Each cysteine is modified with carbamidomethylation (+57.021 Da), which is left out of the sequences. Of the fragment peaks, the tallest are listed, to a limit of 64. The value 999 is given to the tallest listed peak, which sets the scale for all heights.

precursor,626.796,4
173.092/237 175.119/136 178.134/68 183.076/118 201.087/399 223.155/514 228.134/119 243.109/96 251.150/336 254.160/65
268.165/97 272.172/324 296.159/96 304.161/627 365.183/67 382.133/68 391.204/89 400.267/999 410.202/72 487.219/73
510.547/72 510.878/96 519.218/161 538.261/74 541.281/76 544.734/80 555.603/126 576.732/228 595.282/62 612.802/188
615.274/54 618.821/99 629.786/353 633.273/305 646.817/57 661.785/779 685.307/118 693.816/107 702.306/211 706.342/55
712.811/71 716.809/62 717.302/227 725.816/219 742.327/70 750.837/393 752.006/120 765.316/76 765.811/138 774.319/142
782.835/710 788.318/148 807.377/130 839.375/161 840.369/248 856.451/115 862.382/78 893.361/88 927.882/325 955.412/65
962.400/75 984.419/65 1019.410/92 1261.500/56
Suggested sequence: HIGTGGMADTRDPDALDHEDPRK 0.90
Elemental formula: C102H162N34O38S
Monoisotopic mass: 2503.1510 Da
Matched intensity: 25%
Backbone bonds with an ion: 6 of 22
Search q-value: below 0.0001
Observed mass: 2503.155 Da
Explained peaks: {"y3": 400.267, "y6^2+": 391.204, "y11^2+": 646.817, "y14^3+": 555.603, "y21^3+": 752.006, "b2": 251.150, "b9": 840.369, "b14^2+": 712.811, "b17^2+": 862.382, "b20^3+": 702.306, "a2": 223.155, "internal-DHE": 382.133}

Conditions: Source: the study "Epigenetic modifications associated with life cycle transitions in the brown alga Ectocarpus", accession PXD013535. Origin (species): Ectocarpus siliculosus. Experimental condition: strain: Ec32; material: histones from isolated nuclei; extract: acid-extracted histones, SDS-PAGE gel band, protease digest. The proteins were cleaved with trypsin. Note that the data were acquired on Q Exactive HF-X with HCD fragmentation.